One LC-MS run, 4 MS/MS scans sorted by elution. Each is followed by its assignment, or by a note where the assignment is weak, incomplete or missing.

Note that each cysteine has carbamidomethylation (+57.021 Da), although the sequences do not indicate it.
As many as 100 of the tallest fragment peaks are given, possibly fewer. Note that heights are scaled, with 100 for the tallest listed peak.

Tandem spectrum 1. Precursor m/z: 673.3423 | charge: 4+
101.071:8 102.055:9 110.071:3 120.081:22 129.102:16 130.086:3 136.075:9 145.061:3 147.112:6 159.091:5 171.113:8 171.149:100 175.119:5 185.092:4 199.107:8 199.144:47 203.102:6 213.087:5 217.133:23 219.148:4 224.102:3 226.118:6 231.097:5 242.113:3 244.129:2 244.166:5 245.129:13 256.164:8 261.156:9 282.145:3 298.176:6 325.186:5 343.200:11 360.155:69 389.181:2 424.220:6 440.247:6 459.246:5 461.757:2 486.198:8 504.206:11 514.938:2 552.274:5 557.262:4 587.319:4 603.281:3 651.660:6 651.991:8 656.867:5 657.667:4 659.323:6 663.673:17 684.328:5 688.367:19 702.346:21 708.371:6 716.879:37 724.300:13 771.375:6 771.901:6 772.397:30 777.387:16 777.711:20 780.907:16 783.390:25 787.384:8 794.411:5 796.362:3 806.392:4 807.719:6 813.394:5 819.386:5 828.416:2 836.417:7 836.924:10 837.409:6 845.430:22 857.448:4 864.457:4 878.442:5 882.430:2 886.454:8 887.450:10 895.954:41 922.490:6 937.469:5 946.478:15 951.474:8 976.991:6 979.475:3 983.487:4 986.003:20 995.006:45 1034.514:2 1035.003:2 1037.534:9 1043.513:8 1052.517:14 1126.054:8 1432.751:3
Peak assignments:
m/z 1037.53: y8
m/z 688.37: y11^2+
m/z 459.25: y11^3+
m/z 1432.75: y12
m/z 716.88: y12^2+
m/z 780.91: y13^2+
m/z 845.43: y14^2+
m/z 895.95: y15^2+
m/z 946.48: y16^2+
m/z 995.01: y17^2+
m/z 663.67: y17^3+
m/z 1052.52: y18^2+
m/z 1126.05: y19^2+
m/z 783.39: y20^3+
m/z 199.14: b2
m/z 256.16: b3
m/z 343.20: b4
m/z 440.25: b5
m/z 587.32: b6
m/z 702.35: b7
m/z 708.37: y12-NH3^2+
m/z 771.90: y13-H2O^2+
m/z 772.40: y13-NH3^2+
m/z 836.42: y14-H2O^2+
m/z 836.92: y14-NH3^2+
m/z 887.45: y15-NH3^2+
m/z 937.47: y16-H2O^2+
m/z 986.00: y17-H2O^2+
m/z 1043.51: y18-H2O^2+
m/z 325.19: b4-H2O
m/z 684.33: b7-H2O
m/z 882.43: b9-H2O
m/z 983.49: b10-H2O
m/z 171.15: a2
m/z 145.06: int. GS
m/z 171.11: int. PT-CO
m/z 199.11: int. PT
m/z 203.10: int. TT
m/z 213.09: int. DP
m/z 224.10: int. GSP-H2O
m/z 226.12: int. PQ
m/z 231.10: int. TE
m/z 242.11: int. GSP
m/z 244.13: int. DK
m/z 389.18: int. GSPF
m/z 101.07: Q immonium
m/z 102.06: E immonium
m/z 120.08: F immonium
m/z 136.08: Y immonium
Candidates, best first:
* VVGSPFDPTTEQGPQIDKKQYN(deam)KI, low, 45%
* VVGSPFDPTTEQGPQIDKKQ(deam)YNKI, low, 40%
From protein: Retinal dehydrogenase 2 (ALDH1A2, O94788)

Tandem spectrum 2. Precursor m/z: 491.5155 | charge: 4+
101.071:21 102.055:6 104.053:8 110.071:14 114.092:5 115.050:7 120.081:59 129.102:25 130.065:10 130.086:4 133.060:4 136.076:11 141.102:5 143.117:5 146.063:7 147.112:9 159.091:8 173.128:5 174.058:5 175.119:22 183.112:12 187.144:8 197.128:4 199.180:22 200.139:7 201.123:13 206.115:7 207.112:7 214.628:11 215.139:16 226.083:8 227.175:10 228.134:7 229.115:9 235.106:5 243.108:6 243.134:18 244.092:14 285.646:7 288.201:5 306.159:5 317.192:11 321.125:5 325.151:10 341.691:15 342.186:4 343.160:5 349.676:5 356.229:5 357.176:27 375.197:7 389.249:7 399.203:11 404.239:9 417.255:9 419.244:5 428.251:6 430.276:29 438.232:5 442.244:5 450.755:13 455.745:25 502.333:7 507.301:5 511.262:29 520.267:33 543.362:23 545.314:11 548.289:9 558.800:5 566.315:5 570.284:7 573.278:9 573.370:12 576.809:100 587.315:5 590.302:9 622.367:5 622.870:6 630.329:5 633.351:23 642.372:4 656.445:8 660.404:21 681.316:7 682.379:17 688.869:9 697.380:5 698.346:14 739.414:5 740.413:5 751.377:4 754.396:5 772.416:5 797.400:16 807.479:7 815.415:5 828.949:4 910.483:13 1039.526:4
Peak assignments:
m/z 133.06: y2
m/z 417.26: y4
m/z 545.31: y5
m/z 682.38: y6
m/z 341.69: y6^2+
m/z 797.40: y7
m/z 399.20: y7^2+
m/z 910.48: y8
m/z 455.75: y8^2+
m/z 1039.53: y9
m/z 520.27: y9^2+
m/z 576.81: y10^2+
m/z 633.35: y11^2+
m/z 697.38: y12^2+
m/z 754.40: y13^2+
m/z 229.12: b2
m/z 357.18: b3
m/z 570.28: b5
m/z 698.35: b6
m/z 115.05: y2-H2O
m/z 511.26: y9-H2O^2+
m/z 688.87: y12-NH3^2+
m/z 438.23: b4-H2O
m/z 681.32: b6-NH3
m/z 201.12: a2
m/z 343.16: int. DQV
m/z 101.07: Q immonium
m/z 102.06: E immonium
m/z 110.07: H immonium
Candidates, best first:
* IDQVNQLLELDHQKRGG, very high, 99%
Modified residues: none
Intensity explained: 41%
From protein: COP9 signalosome complex subunit 2 (COPS2, P61201)

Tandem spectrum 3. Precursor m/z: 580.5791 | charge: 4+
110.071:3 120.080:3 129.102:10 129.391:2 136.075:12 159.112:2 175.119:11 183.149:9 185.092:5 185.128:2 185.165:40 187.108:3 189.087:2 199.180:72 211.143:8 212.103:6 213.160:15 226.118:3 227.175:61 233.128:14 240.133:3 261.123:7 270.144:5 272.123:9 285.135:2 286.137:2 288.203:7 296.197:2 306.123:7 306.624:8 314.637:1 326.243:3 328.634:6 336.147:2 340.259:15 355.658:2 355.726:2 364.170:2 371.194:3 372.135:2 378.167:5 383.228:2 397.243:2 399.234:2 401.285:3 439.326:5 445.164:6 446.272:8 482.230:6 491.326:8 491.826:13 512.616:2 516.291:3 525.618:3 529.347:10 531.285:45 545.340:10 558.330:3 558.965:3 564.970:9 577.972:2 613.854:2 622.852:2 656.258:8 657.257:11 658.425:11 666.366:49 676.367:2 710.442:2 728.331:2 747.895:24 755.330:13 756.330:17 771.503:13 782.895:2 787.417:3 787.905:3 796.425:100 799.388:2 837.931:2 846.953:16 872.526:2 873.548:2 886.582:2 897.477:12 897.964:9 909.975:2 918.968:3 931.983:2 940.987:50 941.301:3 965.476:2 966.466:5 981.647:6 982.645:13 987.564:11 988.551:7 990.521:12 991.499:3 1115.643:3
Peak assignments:
m/z 288.20: y2
m/z 401.29: y3
m/z 771.50: y6
m/z 987.56: y8
m/z 558.33: y9^2+
m/z 622.85: y10^2+
m/z 666.37: y11^2+
m/z 747.90: y12^2+
m/z 796.43: y13^2+
m/z 531.29: y13^3+
m/z 846.95: y14^2+
m/z 564.97: y14^3+
m/z 897.48: y15^2+
m/z 940.99: y16^2+
m/z 990.52: y17^2+
m/z 227.18: b2
m/z 340.26: b3
m/z 439.33: b4
m/z 988.55: b9
m/z 613.85: y10-H2O^2+
m/z 787.42: y13-H2O^2+
m/z 787.91: y13-NH3^2+
m/z 837.93: y14-H2O^2+
m/z 931.98: y16-H2O^2+
m/z 710.44: b7-H2O
m/z 199.18: a2
m/z 159.11: int. VS-CO
m/z 187.11: int. VS
m/z 189.09: int. ST
m/z 233.13: int. PY-CO
m/z 261.12: int. PY
m/z 326.24: int. LIV
m/z 136.08: Y immonium
Candidates, best first:
* LLIVSTTPYSEKDTKQ(deam)ILRI, high, 90%
Modified residues: deamidation on Q16
Intensity explained: 60%
From protein: RuvB-like 2 (RUVBL2, Q9Y230)

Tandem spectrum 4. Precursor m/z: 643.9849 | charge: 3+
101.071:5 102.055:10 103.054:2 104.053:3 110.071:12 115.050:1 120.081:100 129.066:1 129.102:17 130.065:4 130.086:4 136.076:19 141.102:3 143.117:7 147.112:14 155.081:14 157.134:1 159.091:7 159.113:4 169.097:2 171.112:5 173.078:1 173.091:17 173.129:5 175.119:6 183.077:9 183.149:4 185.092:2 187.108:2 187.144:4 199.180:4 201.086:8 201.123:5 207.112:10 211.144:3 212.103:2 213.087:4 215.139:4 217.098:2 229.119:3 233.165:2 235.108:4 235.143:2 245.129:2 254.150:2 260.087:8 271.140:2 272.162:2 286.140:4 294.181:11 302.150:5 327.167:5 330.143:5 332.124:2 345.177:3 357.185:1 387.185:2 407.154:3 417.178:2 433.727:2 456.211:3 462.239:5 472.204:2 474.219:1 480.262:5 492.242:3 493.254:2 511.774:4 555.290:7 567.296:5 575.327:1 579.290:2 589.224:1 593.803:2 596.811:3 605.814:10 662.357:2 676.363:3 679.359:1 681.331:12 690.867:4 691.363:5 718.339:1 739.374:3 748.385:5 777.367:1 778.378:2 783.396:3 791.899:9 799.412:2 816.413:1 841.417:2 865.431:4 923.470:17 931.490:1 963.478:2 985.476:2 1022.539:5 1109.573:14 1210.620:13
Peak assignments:
m/z 923.47: y7
m/z 462.24: y7^2+
m/z 1022.54: y8
m/z 511.77: y8^2+
m/z 1109.57: y9
m/z 555.29: y9^2+
m/z 1210.62: y10
m/z 605.81: y10^2+
m/z 662.36: y11^2+
m/z 690.87: y12^2+
m/z 748.39: y13^2+
m/z 791.90: y14^2+
m/z 865.43: y15^2+
m/z 201.09: b2
m/z 575.33: y4-H2O
m/z 777.37: y6-H2O
m/z 778.38: y6-NH3
m/z 596.81: y10-H2O^2+
m/z 739.37: y13-H2O^2+
m/z 783.40: y14-NH3^2+
m/z 183.08: b2-H2O
m/z 330.14: b3-H2O
m/z 417.18: b4-H2O
m/z 589.22: b6-H2O
m/z 102.06: a1
m/z 173.09: a2
m/z 260.09: int. SDG
m/z 387.19: int. DGIT
m/z 120.08: F immonium
m/z 159.09: W immonium
m/z 691.36: y12^2+ M+1
Candidates, best first:
* EAFSDGITSVKN(deam)SWFKI, high, 90%
Modified residues: deamidation on N12
Intensity explained: 51%
From protein: Asparagine synthetase [glutamine-hydrolyzing] (ASNS, P08243)

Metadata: Material from Homo sapiens was analysed. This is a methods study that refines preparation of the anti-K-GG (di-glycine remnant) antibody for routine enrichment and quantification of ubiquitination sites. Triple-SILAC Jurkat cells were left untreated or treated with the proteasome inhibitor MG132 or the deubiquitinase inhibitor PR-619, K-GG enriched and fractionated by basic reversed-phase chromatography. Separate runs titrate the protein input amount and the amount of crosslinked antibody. Sample conditions: extract: K-GG peptide immunoprecipitation; dose: 10 mg protein input. Dissociation method: HCD.